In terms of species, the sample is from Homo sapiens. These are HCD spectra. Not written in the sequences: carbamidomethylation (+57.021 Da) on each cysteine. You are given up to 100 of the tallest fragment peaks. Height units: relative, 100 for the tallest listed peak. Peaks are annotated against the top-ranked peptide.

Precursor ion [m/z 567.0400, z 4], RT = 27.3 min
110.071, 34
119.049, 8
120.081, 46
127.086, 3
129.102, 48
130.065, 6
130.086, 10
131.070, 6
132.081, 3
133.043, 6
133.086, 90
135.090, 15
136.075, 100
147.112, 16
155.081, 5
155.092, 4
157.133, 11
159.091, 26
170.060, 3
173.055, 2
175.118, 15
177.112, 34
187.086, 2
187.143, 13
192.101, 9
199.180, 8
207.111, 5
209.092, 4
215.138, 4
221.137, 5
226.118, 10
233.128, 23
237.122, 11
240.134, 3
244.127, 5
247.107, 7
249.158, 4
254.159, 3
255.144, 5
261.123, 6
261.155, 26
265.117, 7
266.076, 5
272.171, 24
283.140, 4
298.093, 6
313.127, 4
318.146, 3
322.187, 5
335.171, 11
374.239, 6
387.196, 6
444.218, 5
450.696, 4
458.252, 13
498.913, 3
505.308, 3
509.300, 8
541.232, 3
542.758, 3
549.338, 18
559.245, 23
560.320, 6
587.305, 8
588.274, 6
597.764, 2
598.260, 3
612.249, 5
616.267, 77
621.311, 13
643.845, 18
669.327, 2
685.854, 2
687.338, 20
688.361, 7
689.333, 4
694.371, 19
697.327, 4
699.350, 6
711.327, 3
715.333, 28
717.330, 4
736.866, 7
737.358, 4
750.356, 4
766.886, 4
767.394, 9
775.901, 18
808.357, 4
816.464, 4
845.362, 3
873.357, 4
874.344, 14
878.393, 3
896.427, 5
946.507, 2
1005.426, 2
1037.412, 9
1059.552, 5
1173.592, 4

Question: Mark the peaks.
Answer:
129.102 y1-H2O
130.086 y1-NH3
136.075 immonium Y
147.112 y1
159.091 immonium W
244.127 y2-NH3
261.155 y2
374.239 y3
387.196 b3
444.218 b4
541.232 b5-H2O
559.245 b5
560.320 y4
587.305 y9(2+)
588.274 a6
598.260 b6-H2O
616.267 b6
643.845 y10(2+)
685.854 y11-NH3(2+)
687.338 a7
694.371 y11(2+)
697.327 b7-H2O
715.333 b7
766.886 y12-H2O(2+)
767.394 y12-NH3(2+)
775.901 y12(2+)
816.464 y6
878.393 b8
1059.552 y8
1173.592 y9

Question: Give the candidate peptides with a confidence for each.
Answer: {"RTEGDGVYTLNNEKQWINK": "99%"}

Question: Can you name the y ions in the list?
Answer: y1, y2, y3, y4, y6, y8, y9, y10, y11 and y12.

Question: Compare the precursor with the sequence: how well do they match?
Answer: The error is +5.4 ppm relative to the theoretical m/z of 567.0369.

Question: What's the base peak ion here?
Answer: At m/z 136.075 the ion is immonium Y, which denotes the immonium ion of tyrosine.